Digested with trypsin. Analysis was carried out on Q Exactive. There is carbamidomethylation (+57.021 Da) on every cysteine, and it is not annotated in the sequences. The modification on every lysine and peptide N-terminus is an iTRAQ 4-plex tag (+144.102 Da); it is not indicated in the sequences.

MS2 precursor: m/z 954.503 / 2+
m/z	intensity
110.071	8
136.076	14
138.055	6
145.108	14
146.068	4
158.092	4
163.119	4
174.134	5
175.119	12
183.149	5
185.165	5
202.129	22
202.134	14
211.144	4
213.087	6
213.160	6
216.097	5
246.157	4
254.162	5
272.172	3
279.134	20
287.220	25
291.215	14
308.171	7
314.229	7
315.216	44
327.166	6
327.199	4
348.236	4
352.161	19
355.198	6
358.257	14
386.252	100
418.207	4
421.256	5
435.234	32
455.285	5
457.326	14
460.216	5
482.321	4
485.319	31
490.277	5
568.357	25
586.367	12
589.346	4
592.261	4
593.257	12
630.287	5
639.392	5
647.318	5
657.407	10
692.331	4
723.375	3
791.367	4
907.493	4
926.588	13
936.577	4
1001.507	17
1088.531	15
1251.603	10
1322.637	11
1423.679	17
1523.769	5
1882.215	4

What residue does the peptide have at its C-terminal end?
That is tyrosine (Y).

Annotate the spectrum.
Imm-Y: 136.076
whole tag: 145.108
a1+: 174.134
int PL-CO: 183.149
b1+: 202.129
int PL: 211.144
int PD: 213.087
int RP: 254.162
y2+: 279.134
a2+: 287.220
b2+: 315.216
int SPLG: 355.198
a3+: 358.257
b3+: 386.252
y3-NH3+: 418.207
y3+: 435.234
a4+: 457.326
b4+: 485.319
b5-H2O+: 568.357
b5+: 586.367
y5-NH3+: 630.287
b6-H2O+: 639.392
y5+: 647.318
b6+: 657.407
y7+: 791.367
b8+: 907.493
y9+: 1001.507
y10+: 1088.531
y11+: 1251.603
y12+: 1322.637
y13+: 1423.679

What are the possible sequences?
#1 GIAVTAYSPLGSPDRPY: high, 99%

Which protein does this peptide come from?
Aldo-keto reductase family 1 member B7 (Akr1b7, P21300), residues 204 to 220.

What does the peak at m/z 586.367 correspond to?
The m/z 586.367 peak is b5+, meaning the first 5 residues (GIAVT), charge 1+.